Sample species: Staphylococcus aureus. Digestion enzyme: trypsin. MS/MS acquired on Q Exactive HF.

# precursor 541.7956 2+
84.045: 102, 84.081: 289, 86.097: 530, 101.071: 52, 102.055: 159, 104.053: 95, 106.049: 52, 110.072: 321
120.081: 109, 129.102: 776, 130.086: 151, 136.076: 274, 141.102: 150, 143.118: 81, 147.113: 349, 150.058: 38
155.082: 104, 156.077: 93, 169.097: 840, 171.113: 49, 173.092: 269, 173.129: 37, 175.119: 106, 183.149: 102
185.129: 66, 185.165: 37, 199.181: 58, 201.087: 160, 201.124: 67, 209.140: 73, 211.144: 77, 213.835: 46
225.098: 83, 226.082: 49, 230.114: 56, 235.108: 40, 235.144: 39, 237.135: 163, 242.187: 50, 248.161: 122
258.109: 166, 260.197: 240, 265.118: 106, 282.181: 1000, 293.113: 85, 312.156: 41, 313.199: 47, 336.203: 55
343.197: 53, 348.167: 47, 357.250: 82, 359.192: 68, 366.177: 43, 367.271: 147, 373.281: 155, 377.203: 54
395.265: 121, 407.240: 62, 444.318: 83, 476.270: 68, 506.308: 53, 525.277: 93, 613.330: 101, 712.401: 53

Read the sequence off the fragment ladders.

Precursor record: m/z 541.7956 | charge 2+ | neutral mass 1081.577 Da.

y series, reading in from the C-terminus, initial value water plus a proton (19.018):
y1 147.113: +128.095 = K
y2 248.161: +101.048 = T
y3 377.203: +129.042 = E
y4 476.270: +99.067 = V
y5 613.330: +137.060 = H
y6 712.401: +99.071 = V
Spacing between the final y ion and MH+: 370.18 = an unresolved gap

b series from the N-terminal end, starting value H+ (1.007):
b2 201.087: +200.080 = a gap that fits A + E (order open)
b3 258.109: +57.022 = G

b 258.109 plus y 712.401 differs from the neutral mass plus two protons by 113.08 = L/I

Partial sequence: [200.080]GLVHVETK. Any L could be I.

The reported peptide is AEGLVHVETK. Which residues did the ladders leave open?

AE weighs 200.080, for the gap of 200.080.
Whole peptide: calculated 1081.577 Da, measured 1081.577.

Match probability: 0.99
Peak identities:
147.11 → y1
248.16 → y2
377.20 → y3
476.27 → y4
613.33 → y5
712.40 → y6
201.09 → b2
258.11 → b3
129.10 → y1-H2O
130.09 → y1-NH3
359.19 → y3-H2O
173.09 → a2
230.11 → a3
336.20 → internal-VHV
348.17 → internal-HVE-H2O
366.18 → internal-HVE
407.24 → internal-GLVH
84.05 → immonium E-H2O
84.08 → immonium K-NH3
86.10 → immonium L/I
102.06 → immonium E
110.07 → immonium H